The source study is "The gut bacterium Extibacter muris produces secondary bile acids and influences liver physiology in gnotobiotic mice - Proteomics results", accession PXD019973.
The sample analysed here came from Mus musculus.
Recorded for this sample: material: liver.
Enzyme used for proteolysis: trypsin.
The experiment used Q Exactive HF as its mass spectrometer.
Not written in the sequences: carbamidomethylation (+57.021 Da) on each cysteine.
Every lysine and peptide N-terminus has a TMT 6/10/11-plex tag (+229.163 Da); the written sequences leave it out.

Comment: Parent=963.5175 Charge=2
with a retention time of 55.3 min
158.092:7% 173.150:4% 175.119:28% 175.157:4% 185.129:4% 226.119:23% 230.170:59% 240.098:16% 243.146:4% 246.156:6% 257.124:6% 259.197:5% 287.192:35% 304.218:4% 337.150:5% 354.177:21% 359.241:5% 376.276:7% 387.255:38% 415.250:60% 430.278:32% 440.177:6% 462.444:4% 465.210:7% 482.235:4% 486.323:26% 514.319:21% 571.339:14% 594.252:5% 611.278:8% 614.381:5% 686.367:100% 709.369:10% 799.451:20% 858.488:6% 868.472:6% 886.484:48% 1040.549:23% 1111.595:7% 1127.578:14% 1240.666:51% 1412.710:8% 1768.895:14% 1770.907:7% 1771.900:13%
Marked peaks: 175.119 y1 +R; 246.156 y2 +A; 359.241 y3 +L; 430.278 y4 +A; 1040.549 y9; 1127.578 y10 +S; 1240.666 y11 +L; 1412.710 y13 +GD; 287.192 b1 +G; 415.250 b2 +Q; 514.319 b3 +V; 571.339 b4 +G; 686.367 b5 +D; 799.451 b6 +L; 886.484 b7 +S; 1111.595 b9 +PQ; 158.092 y1-NH3; 868.472 b7-H2O; 259.197 a1; 387.255 a2; 486.323 a3; 858.488 a7; 185.129 internal AL; 226.119 internal PQ; 257.124 internal QQ; 354.177 internal PQQ; 482.235 internal PQQQ; 611.278 internal PQQQE; 230.170 intact tag
Candidate sequences: {"GQVGDLSPQQQEALAR": "firm, 99%"}
Formula: C78[13C]4H137N24[15N]O28
Calculated monoisotopic mass: 1925.0169 Da
Matched intensity: 86%
Bonds covered: 12 of 15
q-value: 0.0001
Protein: SEC14-like protein 4 (Sec14l4, Q8R0F9)
Residues: 3-18
Order not fixed by the main ion series: P8-Q9, Q10-E12